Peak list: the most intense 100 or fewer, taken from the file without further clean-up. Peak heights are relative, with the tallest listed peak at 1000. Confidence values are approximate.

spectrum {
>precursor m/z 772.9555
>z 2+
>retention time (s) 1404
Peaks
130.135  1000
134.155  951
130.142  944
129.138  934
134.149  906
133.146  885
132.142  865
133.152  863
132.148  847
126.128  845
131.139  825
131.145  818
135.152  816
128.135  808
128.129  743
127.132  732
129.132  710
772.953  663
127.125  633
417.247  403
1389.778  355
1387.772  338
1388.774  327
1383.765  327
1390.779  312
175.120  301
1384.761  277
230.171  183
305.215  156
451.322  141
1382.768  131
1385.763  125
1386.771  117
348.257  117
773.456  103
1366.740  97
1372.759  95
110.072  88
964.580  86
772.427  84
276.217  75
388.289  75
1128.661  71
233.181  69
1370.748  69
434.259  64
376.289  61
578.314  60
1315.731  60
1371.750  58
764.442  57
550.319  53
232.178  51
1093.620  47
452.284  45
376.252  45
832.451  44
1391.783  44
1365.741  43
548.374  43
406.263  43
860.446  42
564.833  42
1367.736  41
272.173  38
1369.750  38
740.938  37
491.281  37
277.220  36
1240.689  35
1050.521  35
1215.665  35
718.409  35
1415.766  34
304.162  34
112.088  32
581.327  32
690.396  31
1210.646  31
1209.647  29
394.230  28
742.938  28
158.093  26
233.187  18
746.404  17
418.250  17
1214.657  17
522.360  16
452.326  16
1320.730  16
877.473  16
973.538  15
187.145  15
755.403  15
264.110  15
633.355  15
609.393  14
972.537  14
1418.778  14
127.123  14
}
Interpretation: [+304.2071]-FEK[+304.2071]DLER (confident)
Mods: a TMTpro tag on the N-terminus and a TMTpro tag on K3
Monoisotopic mass: 1543.8855 Da
Cleavages seen: 5 of 6
Protein match: V-type proton ATPase subunit D (Atp6v1d, P57746)
Location: 216-222
Taxon: Mus musculus
Observed mass: 1543.896 Da
Assignments: 175.120 y1, 304.162 y2, 417.247 y3, 964.580 y5, 1093.620 y6, 452.284 b1, 581.327 b2, 1128.661 b4, 564.833 b4²⁺, 158.093 y1-NH3, 764.442 parent-NH3²⁺, 772.953 parent²⁺, 112.088 imm(R-NH3), 305.215 intact tag, 126.128 tag reporter, 127.123 tag reporter, 127.125 tag reporter, 127.132 tag reporter, 128.129 tag reporter, 128.135 tag reporter, 129.132 tag reporter, 129.138 tag reporter, 130.135 tag reporter, 130.142 tag reporter, 131.139 tag reporter, 131.145 tag reporter, 132.142 tag reporter, 132.148 tag reporter, 133.146 tag reporter, 133.152 tag reporter, 134.149 tag reporter, 134.155 tag reporter, 135.152 tag reporter, 418.250 y3 M+1, 773.456 parent²⁺ M+1

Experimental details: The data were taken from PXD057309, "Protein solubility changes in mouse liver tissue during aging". The sample material stems from Mus musculus. Experimental condition: run type: fraction series; material: liver; fraction: 40. Proteins were digested with trypsin. The spectra come from Orbitrap Exploris 480, and fragmentation was by HCD.